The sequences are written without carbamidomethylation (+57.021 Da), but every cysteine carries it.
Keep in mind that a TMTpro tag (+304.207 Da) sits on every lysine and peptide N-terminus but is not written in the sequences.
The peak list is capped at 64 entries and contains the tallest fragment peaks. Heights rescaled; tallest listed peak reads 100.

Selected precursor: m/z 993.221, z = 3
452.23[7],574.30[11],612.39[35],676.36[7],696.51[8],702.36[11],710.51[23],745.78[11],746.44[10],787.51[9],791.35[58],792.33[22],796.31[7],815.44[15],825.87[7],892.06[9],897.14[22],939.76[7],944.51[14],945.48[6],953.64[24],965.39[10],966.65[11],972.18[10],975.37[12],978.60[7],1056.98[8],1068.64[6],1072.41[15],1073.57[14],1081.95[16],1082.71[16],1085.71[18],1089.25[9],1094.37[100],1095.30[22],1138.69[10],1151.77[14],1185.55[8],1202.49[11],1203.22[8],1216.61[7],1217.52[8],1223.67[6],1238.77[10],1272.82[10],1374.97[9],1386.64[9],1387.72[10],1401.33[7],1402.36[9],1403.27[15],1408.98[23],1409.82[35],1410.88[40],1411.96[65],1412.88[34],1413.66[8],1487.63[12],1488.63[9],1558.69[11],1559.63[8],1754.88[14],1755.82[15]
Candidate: EIEDKPVATSNIQELQAQISR, 0.99
PTMs: only the fixed ones
Theoretical neutral mass: 2976.6377 Da
Share of listed intensity explained: 54%
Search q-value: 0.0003
Protein's organism: Homo sapiens
Measured neutral mass: 2976.641 Da
Residues whose order the peaks leave open: P6-V7, S10-N11, A17-S20
Peak annotations:
* 574.30 = y5
* 702.36 = y6
* 815.44 = y7
* 944.51 = y8
* 1072.41 = y9
* 1185.55 = y10
* 1386.64 = y12
* 1487.63 = y13
* 1558.69 = y14
* 1754.88 = y16
* 1094.37 = y17++
* 1151.77 = y18++
* 1216.61 = y19++
* 1272.82 = y20++
* 676.36 = b3
* 791.35 = b4
* 1223.67 = b5
* 612.39 = b5++
* 710.51 = b7++
* 745.78 = b8++
* 796.31 = b9++
* 897.14 = b11++
* 953.64 = b12++
* 1081.95 = b14++
* 1138.69 = b15++
* 1202.49 = b16++
* 1402.36 = b20++
* 792.33 = b4 M+1
* 945.48 = y8 M+1
* 1488.63 = y13 M+1
* 1559.63 = y14 M+1
* 1755.82 = y16 M+1

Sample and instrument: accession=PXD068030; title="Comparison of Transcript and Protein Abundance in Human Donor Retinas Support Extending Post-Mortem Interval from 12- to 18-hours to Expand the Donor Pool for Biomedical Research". The material is from Homo sapiens. Sample details: material: retina (macular punch inferior to fovea); mixed in multiplex: post-mortem interval 12 h and 18 h, 7 donors; fraction: high pH fraction 25% acetonitrile. The digesting enzyme was trypsin. MS2 spectra: CID, acquired on Orbitrap Eclipse. The fragment scans are low resolution (about ±0.5 m/z).